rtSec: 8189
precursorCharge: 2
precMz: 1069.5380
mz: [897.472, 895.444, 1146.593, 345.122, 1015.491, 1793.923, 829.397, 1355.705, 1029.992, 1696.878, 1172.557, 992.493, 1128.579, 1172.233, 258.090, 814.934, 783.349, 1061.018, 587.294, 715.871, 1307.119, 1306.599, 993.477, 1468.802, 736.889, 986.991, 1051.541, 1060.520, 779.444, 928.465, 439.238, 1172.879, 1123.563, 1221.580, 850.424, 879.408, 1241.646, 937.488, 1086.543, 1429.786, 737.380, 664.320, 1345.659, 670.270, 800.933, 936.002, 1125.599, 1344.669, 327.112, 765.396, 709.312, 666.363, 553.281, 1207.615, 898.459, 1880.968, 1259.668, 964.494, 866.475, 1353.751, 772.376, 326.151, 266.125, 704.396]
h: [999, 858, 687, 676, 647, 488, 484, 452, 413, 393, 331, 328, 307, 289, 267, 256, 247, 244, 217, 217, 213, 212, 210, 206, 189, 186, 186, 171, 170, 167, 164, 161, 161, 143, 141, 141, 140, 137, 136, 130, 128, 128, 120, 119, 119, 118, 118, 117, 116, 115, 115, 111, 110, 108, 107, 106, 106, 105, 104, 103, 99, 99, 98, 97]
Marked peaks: 587.294 [y5], 772.376 [y7], 829.397 [y8], 928.465 [y9], 1015.491 [y10], 1128.579 [y11], 1241.646 [y12], 1355.705 [y13], 1468.802 [y14], 1696.878 [y16], 1793.923 [y17], 897.472 [y17^2], 1880.968 [y18], 258.090 [b2], 345.122 [b3], 670.270 [b6], 783.349 [b7], 1123.563 [b10], 986.991 [b19^2], 327.112 [b3-H2O], 1060.520 [precursor-H2O^2], 1061.018 [precursor-NH3^2], 266.125 [QH internal], 326.151 [PPM internal], 439.238 [PPMI internal], 553.281 [PPMIN internal], 666.363 [PPMINL internal]
Putative IDs:
#1 C[+57.0215]PSPPMINLISVGGQHQGVF (prob. 99%)
Error: +7.8 ppm; Bonds covered: 13 of 19; Protein match: Palmitoyl-protein thioesterase 1 (PPT1, P50897); Position in protein: 128-147; Species: Homo sapiens; Order not fixed by the main ion series: C1-P2, P5-M6, G14-Q15, H16-V19

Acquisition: Sample: Homo sapiens. Experimental condition: run type: fraction series; material: cell lysate tryptic digest; method: 2D SCX-RP UHPLC-MS/MS, long gradients; fraction: SCX 100 mM salt step. Peptides were fragmented with HCD.